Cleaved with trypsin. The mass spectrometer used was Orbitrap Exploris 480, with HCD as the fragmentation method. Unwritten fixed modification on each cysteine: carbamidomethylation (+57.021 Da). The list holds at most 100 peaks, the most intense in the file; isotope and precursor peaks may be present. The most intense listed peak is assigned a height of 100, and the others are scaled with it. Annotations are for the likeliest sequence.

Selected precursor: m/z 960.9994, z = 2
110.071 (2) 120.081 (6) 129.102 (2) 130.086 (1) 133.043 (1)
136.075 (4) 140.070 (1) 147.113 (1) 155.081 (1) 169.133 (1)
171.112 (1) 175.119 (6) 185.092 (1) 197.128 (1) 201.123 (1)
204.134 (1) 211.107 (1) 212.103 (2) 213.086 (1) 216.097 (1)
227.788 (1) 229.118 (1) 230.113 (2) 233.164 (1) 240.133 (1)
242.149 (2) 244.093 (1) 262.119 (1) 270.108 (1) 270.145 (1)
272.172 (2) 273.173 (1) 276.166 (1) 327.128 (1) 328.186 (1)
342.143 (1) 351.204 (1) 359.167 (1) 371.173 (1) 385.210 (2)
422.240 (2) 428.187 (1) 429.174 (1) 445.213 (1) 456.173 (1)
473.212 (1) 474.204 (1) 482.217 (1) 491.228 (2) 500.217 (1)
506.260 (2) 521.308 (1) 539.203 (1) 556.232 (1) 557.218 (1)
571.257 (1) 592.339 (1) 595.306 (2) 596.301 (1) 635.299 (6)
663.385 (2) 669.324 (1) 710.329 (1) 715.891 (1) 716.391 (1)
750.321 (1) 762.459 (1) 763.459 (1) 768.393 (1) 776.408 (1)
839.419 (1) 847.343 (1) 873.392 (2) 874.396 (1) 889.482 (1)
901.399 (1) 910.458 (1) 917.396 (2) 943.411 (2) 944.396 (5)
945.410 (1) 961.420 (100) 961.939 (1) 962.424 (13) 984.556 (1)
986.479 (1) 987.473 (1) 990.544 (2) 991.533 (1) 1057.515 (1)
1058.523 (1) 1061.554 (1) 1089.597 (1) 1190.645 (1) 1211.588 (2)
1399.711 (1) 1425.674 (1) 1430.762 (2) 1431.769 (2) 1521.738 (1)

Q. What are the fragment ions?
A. 147.113 [y1 +K]; 204.134 [y2 +G]; 351.204 [y3 +F]; 422.240 [y4 +A]; 521.308 [y5 +V]; 592.339 [y6 +A]; 663.385 [y7 +A]; 762.459 [y8 +V]; 1430.762 [y15]; 715.891 [y15++]; 230.113 [b2 +QT]; 491.228 [b4 +FN]; 129.102 [y1-H2O]; 130.086 [y1-NH3]; 212.103 [b2-H2O]; 213.086 [b2-NH3]; 359.167 [b3-H2O]; 473.212 [b4-H2O]; 474.204 [b4-NH3]; 571.257 [b5-NH3]; 242.149 [int. VAA]; 270.108 [int. PGD]; 120.081 [imm. F]; 716.391 [y15++ isotope]; 763.459 [y8 isotope]; 1431.769 [y15 isotope]

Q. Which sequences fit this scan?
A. QTFNPGDTNALVAAVAFGK
Confidence: 0.90

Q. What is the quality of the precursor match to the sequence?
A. The calculated value is m/z 960.9943, and the resulting error is +5.3 ppm.

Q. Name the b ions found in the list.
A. b2 and b4.

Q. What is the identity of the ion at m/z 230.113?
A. The m/z 230.113 peak is b2, meaning the first 2 residues (QT), charge 1+.